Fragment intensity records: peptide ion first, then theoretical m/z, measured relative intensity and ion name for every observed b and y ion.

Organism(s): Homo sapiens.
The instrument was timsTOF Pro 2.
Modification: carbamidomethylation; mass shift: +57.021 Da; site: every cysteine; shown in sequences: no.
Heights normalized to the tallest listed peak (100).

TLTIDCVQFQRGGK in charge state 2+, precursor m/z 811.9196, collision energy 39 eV
[261.16, 100] y3
[316.19, 53] b3
[417.26, 87] y4
[429.27, 39] b4
[544.30, 41] b5
[545.32, 53] y5
[692.38, 46] y6
[704.33, 54] b6
[803.40, 35] b7
[820.44, 48] y7
[919.51, 41] y8
[931.46, 66] b8
[1079.54, 30] y9
[1194.57, 47] y10
[1408.70, 30] y12

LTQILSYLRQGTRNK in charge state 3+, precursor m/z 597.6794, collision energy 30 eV
[215.14, 6] b2
[343.20, 33] b3
[430.25, 6] y7^2+
[456.28, 10] b4
[486.79, 10] y8^2+
[544.83, 11] b9^2+
[568.32, 29] y9^2+
[569.37, 7] b5
[575.33, 9] y5
[611.84, 15] y10^2+
[656.40, 4] b6
[668.38, 58] y11^2+
[703.38, 6] y6
[724.92, 81] y12^2+
[788.95, 100] y13^2+
[819.46, 2] b7
[839.47, 36] y14^2+

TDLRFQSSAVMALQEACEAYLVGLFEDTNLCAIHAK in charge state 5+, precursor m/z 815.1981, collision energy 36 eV
[217.08, 30] b2
[218.15, 33] y2
[355.21, 43] y3
[381.20, 34] b6^2+
[424.72, 35] b7^2+
[468.23, 30] b8^2+
[468.29, 25] y4
[486.27, 18] b4
[503.75, 45] b9^2+
[514.27, 27] y9^2+
[539.33, 17] y5
[553.29, 55] b10^2+
[571.78, 21] y10^2+
[618.81, 57] b11^2+
[633.34, 14] b5
[636.31, 27] y11^2+
[654.32, 87] b12^2+
[699.36, 49] y6
[709.84, 34] y12^2+
[710.87, 45] b13^2+
[761.39, 28] b6
[766.38, 85] y13^2+
[774.90, 17] b14^2+
[794.89, 100] y14^2+
[812.44, 34] y7
[839.42, 28] b15^2+
[844.43, 29] y15^2+
[848.43, 10] b7
[874.94, 61] b16^2+
[900.97, 32] y16^2+
[926.49, 23] y8
[935.46, 37] b8
[954.95, 20] b17^2+
[982.50, 54] y17^2+
[1006.50, 18] b9
[1018.02, 57] y18^2+
[1019.47, 26] b18^2+
[1027.54, 49] y9
[1054.99, 64] b19^2+
[1082.54, 33] y19^2+
[1105.56, 28] b10
[1136.52, 20] b20^2+
[1142.56, 16] y10
[1162.56, 26] y20^2+
[1193.06, 12] b21^2+
[1198.07, 26] y21^2+
[1236.60, 8] b11
[1262.60, 34] y22^2+
[1271.60, 28] y11
[1307.64, 15] b12
[1326.63, 20] y23^2+
[1418.67, 17] y12
[1418.69, 28] y25^2+
[1420.73, 22] b13
[1588.78, 18] y14
[1677.83, 12] b15

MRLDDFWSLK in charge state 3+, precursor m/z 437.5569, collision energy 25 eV
[347.23, 100] y3
[533.31, 86] y4
[631.29, 96] b5
[680.38, 25] y5
[778.36, 39] b6

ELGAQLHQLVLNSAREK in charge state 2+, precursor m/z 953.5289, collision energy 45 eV
[432.26, 56] y3
[499.25, 51] b5
[503.29, 83] y4
[590.33, 63] y5
[749.39, 100] b7
[817.45, 43] y7
[916.52, 77] y8
[1029.61, 37] y9
[1089.61, 36] b10
[1157.66, 12] y10

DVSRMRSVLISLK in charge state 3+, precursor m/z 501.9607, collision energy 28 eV
[215.10, 10] b2
[260.20, 8] y2
[302.13, 11] b3
[347.23, 10] y3
[373.19, 9] b6^2+
[416.71, 12] b7^2+
[458.24, 9] b4
[460.31, 9] y4
[466.24, 23] b8^2+
[522.78, 33] b9^2+
[523.82, 9] y9^2+
[573.40, 12] y5
[579.33, 13] b10^2+
[601.87, 11] y10^2+
[622.84, 100] b11^2+
[645.39, 9] y11^2+
[672.47, 5] y6
[679.38, 26] b12^2+
[759.50, 5] y7
[931.48, 5] b8
[1044.56, 4] b9
[1157.65, 5] b10
[1244.68, 5] b11

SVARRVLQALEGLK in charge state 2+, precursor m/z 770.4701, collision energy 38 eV
[260.20, 89] y2
[317.22, 70] y3
[414.25, 79] b4
[446.26, 77] y4
[559.34, 83] y5
[570.35, 63] b5
[630.38, 100] y6
[669.42, 62] b6
[910.56, 42] b8
[970.59, 42] y9
[981.60, 49] b9
[1094.68, 30] b10
[1126.69, 63] y10
[1223.72, 43] b11
[1280.74, 56] b12